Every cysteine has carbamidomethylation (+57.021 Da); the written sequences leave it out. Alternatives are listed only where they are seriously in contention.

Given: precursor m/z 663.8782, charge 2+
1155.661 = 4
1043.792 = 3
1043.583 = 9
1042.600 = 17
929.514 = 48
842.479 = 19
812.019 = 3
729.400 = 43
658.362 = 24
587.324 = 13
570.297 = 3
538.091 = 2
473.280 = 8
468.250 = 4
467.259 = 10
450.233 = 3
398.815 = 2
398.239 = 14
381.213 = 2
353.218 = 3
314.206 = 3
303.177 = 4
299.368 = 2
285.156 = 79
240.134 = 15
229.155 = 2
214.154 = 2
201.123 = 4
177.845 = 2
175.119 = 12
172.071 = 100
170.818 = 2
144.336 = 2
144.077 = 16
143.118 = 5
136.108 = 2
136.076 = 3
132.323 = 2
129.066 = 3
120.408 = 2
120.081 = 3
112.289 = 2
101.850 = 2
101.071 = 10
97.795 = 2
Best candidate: (carb)-QLLSLAANGIQR
P(correct): 0.99
Molecular formula: C56H99N19O18 | Error: +0.2 ppm | Protein match: Nucleoporin p58/p45 (NUP58, Q9BVL2) | Taxon: Homo sapiens | Order not shown by the fragments: G9-I10
Fragment matches:
172.07 → b1
285.16 → b2
929.51 → y9
729.40 → y7
658.36 → y6
842.48 → y8
1042.60 → y10
144.08 → a1
398.24 → b3
587.32 → y5
175.12 → y1
467.26 → b4-H2O
101.07 → immonium Q
473.28 → y4
468.25 → b4-NH3
303.18 → y2
201.12 → int(LS)
570.30 → y5-NH3
314.21 → int(LLS)
381.21 → b3-NH3

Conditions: Sample origin: Homo sapiens. Recorded for this sample: material: lung tissue; clinical group: lung squamous cell carcinoma tumor; method: label-free LC-MS/MS, Q Exactive, basic reversed-phase fractionation; fraction: bRPLC fraction 08. enzyme=trypsin. Fragmentation by HCD.